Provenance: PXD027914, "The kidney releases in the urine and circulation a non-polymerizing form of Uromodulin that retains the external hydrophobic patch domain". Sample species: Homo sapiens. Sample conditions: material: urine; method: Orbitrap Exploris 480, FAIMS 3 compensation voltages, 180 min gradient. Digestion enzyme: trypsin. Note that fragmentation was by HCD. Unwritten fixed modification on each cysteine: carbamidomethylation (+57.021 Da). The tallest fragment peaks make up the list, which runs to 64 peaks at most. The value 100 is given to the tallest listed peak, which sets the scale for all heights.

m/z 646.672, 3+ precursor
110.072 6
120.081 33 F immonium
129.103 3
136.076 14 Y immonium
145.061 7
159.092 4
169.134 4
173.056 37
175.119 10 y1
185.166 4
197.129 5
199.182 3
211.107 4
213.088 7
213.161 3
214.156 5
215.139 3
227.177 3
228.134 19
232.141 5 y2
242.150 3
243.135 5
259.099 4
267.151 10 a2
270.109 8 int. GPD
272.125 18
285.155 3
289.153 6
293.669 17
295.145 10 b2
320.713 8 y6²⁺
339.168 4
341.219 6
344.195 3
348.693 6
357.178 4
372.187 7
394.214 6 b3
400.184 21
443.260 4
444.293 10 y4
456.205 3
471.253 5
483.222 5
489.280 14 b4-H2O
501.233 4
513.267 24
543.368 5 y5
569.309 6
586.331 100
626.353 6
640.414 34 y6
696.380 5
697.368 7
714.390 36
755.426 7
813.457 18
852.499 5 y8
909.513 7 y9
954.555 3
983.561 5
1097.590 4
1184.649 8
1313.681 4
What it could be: {"FFVIEEYTGPDPVLVGR": "99%"}
Formula: C92H136N20O26
Intensity explained: 27%
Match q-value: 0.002
From protein: Cadherin-11 (CDH11, P55287)
Organism: Homo sapiens
Observed mass: 1936.994 Da
Order not shown by the fragments: I4-T8, P10-D11, L14-V15